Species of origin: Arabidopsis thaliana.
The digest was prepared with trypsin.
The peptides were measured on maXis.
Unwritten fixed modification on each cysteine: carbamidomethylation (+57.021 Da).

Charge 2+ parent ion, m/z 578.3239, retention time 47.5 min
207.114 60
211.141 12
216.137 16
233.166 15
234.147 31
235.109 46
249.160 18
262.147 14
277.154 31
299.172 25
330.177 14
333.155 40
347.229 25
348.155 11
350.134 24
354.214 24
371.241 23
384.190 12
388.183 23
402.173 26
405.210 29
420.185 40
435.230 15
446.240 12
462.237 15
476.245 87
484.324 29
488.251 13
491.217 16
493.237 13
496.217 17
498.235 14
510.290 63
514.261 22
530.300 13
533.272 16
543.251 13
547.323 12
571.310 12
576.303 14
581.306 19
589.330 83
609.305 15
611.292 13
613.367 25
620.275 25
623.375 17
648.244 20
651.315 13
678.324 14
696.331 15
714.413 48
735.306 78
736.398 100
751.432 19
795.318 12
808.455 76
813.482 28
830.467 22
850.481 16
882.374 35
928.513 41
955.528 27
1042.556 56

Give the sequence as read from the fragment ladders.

The precursor m/z of 578.3239 at charge 2+ translates to a neutral mass of 1154.633 Da.

Here is the y series, read from the C-terminus and starting from water plus a proton (19.018):
y2 234.147: +215.129 = tentatively K + S, order unknown
y3 347.229: +113.082 = L/I
y4 510.290: +163.061 = Y
y5 623.375: +113.085 = L/I
y6 751.432: +128.057 = Q
y7 808.455: +57.023 = G
y8 955.528: +147.073 = F
y9 1042.556: +87.028 = S
From the last y ion to the whole peptide (MH+): 113.08 = L/I

b series, N-terminal end first, starting from the mass of a proton (1.007):
b? 405.210: +404.203 = a stretch that the mass alone does not identify
b? 533.272: +128.062 = Q

Combined: LSFGQLYL{215.129}. These steps give only the mass of each gap. L is written for L/I.

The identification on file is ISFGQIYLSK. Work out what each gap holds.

215.129 Da is SK, whose residues add up to 215.127.
Whole peptide: calculated 1154.634 Da, measured 1154.633.

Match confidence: 99%
Fragment annotation: {"234.147": "y2", "347.229": "y3", "510.290": "y4", "623.375": "y5", "751.432": "y6", "808.455": "y7", "955.528": "y8", "1042.556": "y9", "405.210": "b4", "533.272": "b5", "216.137": "y2-H2O", "330.177": "b3-H2O", "299.172": "int. GQI", "333.155": "int. FGQ", "420.185": "int. SFGQ", "446.240": "int. FGQI", "462.237": "int. GQIY"}